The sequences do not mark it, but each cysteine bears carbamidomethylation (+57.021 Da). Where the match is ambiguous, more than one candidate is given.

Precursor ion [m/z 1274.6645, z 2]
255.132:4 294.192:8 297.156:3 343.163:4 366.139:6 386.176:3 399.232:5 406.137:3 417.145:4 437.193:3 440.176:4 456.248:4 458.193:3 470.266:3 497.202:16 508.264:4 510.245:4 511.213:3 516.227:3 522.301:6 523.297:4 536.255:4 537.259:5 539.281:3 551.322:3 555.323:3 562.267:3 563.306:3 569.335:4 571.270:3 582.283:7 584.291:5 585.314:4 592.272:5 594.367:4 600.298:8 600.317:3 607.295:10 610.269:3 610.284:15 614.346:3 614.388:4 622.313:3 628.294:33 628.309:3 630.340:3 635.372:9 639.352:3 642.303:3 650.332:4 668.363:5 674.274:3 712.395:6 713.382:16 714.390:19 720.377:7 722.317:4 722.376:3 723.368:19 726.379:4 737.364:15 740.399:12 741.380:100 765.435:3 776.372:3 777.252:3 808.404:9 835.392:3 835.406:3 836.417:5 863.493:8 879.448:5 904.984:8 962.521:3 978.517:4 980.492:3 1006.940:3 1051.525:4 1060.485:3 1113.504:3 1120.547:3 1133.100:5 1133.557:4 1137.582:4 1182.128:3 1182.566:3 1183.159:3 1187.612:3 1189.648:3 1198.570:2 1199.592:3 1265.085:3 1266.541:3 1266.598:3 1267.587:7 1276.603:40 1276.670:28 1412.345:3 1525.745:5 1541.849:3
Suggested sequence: EGVGN[+0.9840]GLIPGNSTLIFDVELLDFK [low]; else EGVGN[+0.9840]GLIPGNSTLLFDVELLDFK [low]
Mass alone cannot separate the I and L versions.
Precursor neutral mass: 2547.314 Da
Assigned peaks for the leading candidate:
522.301	y4
635.372	y5 +L
863.493	y7 +VE
978.517	y8 +D
343.163	b4
458.193	b5 +N[+0.9840]
628.294	b7 +GL
741.380	b8 +I
440.176	b5-H2O
497.202	b6-H2O
610.284	b7-H2O
723.368	b8-H2O
600.298	a7
713.382	a8

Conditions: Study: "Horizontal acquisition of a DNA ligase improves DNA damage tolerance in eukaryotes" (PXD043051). Sample species: Adineta vaga. The sample: material: whole animal soluble protein extract. Cleavage enzyme: trypsin. Which instrument? timsTOF Pro.